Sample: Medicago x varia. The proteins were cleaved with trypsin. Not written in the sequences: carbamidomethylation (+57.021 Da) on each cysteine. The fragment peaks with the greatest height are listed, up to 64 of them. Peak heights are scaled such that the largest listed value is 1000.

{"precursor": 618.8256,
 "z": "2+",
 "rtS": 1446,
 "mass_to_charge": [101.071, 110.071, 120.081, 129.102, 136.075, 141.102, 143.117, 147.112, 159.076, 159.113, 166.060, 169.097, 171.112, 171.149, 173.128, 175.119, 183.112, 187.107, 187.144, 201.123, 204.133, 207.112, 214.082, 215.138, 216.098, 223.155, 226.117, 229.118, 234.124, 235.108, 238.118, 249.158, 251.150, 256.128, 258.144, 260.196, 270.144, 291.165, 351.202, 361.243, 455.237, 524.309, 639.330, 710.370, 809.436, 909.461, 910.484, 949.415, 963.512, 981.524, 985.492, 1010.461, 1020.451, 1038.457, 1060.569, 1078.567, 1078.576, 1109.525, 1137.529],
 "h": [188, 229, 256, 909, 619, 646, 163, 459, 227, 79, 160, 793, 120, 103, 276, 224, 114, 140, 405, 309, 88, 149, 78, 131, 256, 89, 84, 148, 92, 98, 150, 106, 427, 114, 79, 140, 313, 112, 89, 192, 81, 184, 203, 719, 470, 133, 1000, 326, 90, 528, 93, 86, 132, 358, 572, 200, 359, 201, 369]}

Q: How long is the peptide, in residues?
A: Its length is 12 residues.

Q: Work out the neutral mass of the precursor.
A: 1235.637 Da [(m/z − 1.00728) × 2].

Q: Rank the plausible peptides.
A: ASPATVADYTLK
Confidence: 0.99
Alternatives: n/a

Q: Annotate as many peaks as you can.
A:
910.484,y_8
129.102,y_1-H2O
710.370,y_6
136.075,immonium Y
1060.569,y_10-H2O
981.524,y_9
809.436,y_7
147.112,y_1
1078.576,y_10
270.144,int(PAT)
159.076,b_2
639.330,y_5
361.243,y_3
524.309,y_4
238.118,b_3-H2O
260.196,y_2
256.128,b_3
963.512,y_9-H2O

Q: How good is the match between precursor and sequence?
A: The deviation from the calculated m/z of 618.8272 is -2.5 ppm.